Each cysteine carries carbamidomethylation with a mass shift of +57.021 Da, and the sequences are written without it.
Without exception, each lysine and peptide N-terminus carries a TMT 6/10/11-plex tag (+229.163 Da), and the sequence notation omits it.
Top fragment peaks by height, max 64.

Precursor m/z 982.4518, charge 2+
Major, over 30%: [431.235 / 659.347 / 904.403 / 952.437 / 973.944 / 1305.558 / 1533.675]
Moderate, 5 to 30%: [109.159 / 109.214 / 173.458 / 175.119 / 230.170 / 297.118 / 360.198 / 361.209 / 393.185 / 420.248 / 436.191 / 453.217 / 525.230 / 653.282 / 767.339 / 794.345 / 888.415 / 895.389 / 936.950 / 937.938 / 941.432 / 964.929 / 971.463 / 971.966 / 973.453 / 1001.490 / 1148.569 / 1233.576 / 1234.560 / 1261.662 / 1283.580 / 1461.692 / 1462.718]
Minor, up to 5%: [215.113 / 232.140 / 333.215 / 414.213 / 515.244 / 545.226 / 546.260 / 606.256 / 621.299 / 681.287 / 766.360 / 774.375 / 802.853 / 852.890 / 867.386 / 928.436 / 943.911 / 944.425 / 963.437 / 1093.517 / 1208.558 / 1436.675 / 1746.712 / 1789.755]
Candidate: no confident match
Neutral mass: 1962.889 Da

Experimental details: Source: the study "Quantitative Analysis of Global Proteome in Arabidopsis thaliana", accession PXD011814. Sample organism: Arabidopsis thaliana. Digestion enzyme: trypsin. These are HCD spectra acquired on Q Exactive.